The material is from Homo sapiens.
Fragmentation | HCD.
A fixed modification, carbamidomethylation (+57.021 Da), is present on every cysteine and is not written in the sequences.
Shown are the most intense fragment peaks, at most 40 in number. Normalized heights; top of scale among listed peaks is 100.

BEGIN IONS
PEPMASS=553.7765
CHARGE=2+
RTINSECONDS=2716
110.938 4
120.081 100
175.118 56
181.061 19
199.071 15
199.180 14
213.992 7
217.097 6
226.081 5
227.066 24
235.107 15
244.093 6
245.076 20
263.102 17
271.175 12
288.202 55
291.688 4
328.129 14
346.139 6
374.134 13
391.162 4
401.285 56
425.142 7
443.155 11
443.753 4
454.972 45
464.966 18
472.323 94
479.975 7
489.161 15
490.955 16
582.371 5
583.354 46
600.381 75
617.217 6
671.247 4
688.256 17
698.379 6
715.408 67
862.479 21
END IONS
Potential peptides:
  EDFDQALLR [confident, 99%]
PTMs: none
Formula: C48H75N13O17
Error: -1.8 ppm
Matched intensity: 78%
Cleavages seen: 7 of 8
Protein: Stress-70 protein, mitochondrial (HSPA9, P38646)
Residues: 276-284
Neutral mass: 1105.538 Da
Peak labels:
120.08 imm. F
472.32 y4
600.38 y5
715.41 y6
401.29 y3
175.12 y1
288.20 y2
583.35 y5-NH3
227.07 b2-H2O
862.48 y7
245.08 b2
263.10 internal-DF
688.26 b6-H2O
489.16 b4-H2O
235.11 internal-DF-CO
374.13 b3-H2O
271.18 y2-NH3
244.09 internal-DQ
617.22 b5-H2O
698.38 y6-NH3
391.16 internal-FDQ